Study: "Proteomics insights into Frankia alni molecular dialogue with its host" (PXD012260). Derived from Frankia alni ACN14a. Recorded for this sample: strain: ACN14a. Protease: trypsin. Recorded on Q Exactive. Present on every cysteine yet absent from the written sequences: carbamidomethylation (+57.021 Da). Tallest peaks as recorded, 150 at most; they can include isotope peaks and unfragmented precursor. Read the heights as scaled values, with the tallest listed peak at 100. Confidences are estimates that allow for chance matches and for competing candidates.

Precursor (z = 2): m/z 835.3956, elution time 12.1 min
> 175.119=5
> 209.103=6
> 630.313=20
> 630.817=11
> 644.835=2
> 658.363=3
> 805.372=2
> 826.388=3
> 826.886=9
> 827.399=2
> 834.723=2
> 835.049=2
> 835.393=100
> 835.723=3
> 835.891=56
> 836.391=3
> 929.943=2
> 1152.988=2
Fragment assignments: 175.119: y1; 658.363: y5; 630.313: y10++; 209.103: b2; 826.388: precursor-H2O++; 826.886: precursor-NH3++; 835.393: precursor++; 630.817: y10++ 13C; 835.891: precursor++ 13C; 836.391: precursor++ 13C2
Interpretation: AHSDGSWRDQQQVR
Match confidence: probable, 90%
Matched intensity: 92% | Cleavages seen: 4 of 13 | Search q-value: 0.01 | Order not shown by the fragments: A1-H2, S3-D4, G5-D9, Q10-V13